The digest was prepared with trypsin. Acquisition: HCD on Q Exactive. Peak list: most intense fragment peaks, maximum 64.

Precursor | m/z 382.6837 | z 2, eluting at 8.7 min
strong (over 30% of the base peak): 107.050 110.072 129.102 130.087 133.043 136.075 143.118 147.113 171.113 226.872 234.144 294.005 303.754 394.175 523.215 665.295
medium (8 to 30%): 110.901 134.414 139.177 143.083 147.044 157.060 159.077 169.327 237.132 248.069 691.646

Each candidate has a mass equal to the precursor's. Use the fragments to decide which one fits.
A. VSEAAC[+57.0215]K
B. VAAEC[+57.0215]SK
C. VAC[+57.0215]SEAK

Select B (VAAEC[+57.0215]SK). The counts of b and y ions that match are 2 for A, 6 for B and 3 for C.

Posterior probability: 0.99
What each peak is: [(147.113, "y1"), (234.144, "y2"), (394.175, "y3"), (523.215, "y4"), (665.295, "y6"), (171.113, "b2"), (129.102, "y1-H2O"), (130.087, "y1-NH3"), (143.118, "a2"), (133.043, "immonium C(cam)")]